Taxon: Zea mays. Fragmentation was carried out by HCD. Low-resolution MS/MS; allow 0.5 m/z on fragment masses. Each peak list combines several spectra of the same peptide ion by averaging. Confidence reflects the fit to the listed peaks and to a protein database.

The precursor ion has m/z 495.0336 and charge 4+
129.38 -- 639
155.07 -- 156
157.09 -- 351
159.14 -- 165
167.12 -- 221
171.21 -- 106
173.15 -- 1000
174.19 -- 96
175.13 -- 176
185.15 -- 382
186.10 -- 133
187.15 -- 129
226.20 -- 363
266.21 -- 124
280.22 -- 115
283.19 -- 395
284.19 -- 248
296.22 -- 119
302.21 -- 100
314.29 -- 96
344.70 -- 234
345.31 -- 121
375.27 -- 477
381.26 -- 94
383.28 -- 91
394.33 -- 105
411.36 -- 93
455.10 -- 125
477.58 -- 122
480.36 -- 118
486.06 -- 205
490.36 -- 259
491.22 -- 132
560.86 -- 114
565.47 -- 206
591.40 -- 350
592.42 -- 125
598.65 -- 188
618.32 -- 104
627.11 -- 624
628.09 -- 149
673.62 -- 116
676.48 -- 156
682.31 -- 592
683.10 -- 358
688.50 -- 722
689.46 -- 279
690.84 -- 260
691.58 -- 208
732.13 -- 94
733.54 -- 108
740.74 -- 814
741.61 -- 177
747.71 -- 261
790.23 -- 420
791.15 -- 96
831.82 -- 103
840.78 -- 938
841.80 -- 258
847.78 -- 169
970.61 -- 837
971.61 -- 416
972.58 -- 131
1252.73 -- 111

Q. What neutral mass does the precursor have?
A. Multiplying (m/z − 1.00728) by 4 gives a neutral mass of 1976.105 Da.

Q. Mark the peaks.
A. 175.13 is y1; 375.27 is y3; 490.36 is y4; 591.40 is y5; 296.22 is y5(2+); 688.50 is y6; 970.61 is y9; 486.06 is y9(2+); 1252.73 is y12; 627.11 is y12(2+); 690.84 is y13(2+); 747.71 is y14(2+); 847.78 is y16(2+); 565.47 is y16(3+); 185.15 is b2; 167.12 is b2-H2O; 266.21 is b3-H2O; 157.09 is a2 or y1-H2O; 598.65 is y11(2+) or y17(3+); 592.42 is y5 iso1; 689.46 is y6 iso1; 971.61 is y9 iso1

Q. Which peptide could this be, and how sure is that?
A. PSVTVIQGPKPGKPTDLSR 99%

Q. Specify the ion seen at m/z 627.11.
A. That's y12(2+) at m/z 627.11, in other words the last 12 residues (GPKPGKPTDLSR), charge 2+.

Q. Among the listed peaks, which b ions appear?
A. b2.

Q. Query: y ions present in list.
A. y1, y3, y4, y5, y6, y9, y12, y13, y14 and y16.